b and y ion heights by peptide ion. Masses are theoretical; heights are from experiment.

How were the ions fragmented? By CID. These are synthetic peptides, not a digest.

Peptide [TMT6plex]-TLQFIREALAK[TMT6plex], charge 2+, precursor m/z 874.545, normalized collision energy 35
331.218 22 b1
376.276 89 y1
444.302 15 b2
447.313 37 y2
458.793 7 y6²⁺
515.335 4 y7²⁺
560.397 22 y3
572.361 41 b3
588.869 4 y8²⁺
594.851 7 b8²⁺
631.434 44 y4
651.393 15 b9²⁺
652.898 7 y9²⁺
686.911 37 b10²⁺
709.440 22 y10²⁺
719.429 37 b4
760.477 41 y5
832.513 30 b5
916.578 19 y6
988.614 26 b6
1029.662 22 y7
1117.657 44 b7
1176.730 19 y8
1188.694 22 b8
1301.778 41 b9
1304.789 22 y9
1372.815 100 b10
1417.873 26 y10

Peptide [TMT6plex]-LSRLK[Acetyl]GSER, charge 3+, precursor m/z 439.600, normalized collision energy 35
175.119 30 y1
293.697 18 b3²⁺
304.162 5 y2
309.664 6 y5²⁺
343.254 5 b1
350.239 2 b4²⁺
366.206 3 y6²⁺
391.194 5 y3
430.286 19 b2
444.257 1 y7²⁺
448.215 32 y4
463.803 8 b6²⁺
487.773 6 y8²⁺
507.319 14 b7²⁺
571.840 100 b8²⁺
586.387 4 b3
618.321 10 y5
699.471 16 b4
731.405 7 y6

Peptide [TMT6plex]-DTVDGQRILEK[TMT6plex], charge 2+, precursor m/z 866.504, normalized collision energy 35
345.197 4 b1
376.276 13 y1
444.297 2 y5²⁺
446.245 4 b2
501.264 2 b7²⁺
505.318 2 y2
536.837 100 y7²⁺
545.313 5 b3
594.351 11 y8²⁺
614.348 2 b9²⁺
618.402 5 y3
643.885 2 y9²⁺
660.340 75 b4
678.870 5 b10²⁺
694.409 85 y10²⁺
731.486 4 y4
845.420 28 b6
887.588 2 y5
1001.521 3 b7
1072.668 82 y7
1114.605 3 b8
1187.695 8 y8
1286.763 1 y9
1356.732 9 b10
1387.811 6 y10

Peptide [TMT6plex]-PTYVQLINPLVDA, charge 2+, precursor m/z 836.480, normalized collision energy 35
428.271 1 b2
514.287 26 y5
591.334 7 b3
628.330 72 y6
690.402 14 b4
741.414 6 y7
818.461 22 b5
854.498 5 y8
931.545 10 b6
982.557 10 y9
1044.629 100 b7
1081.625 4 y10
1158.672 69 b8
1368.809 2 b10

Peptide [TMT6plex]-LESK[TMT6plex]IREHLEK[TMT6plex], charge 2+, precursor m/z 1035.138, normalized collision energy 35
343.254 4 b1
376.276 72 y1
505.318 100 y2
618.402 21 y3
657.911 9 b7²⁺
726.440 42 b8²⁺
782.982 37 b9²⁺
799.493 2 y9²⁺
847.504 22 b10²⁺
864.014 92 y10²⁺
1451.873 83 b8
1564.958 34 b9
1694.000 65 b10
1727.022 37 y10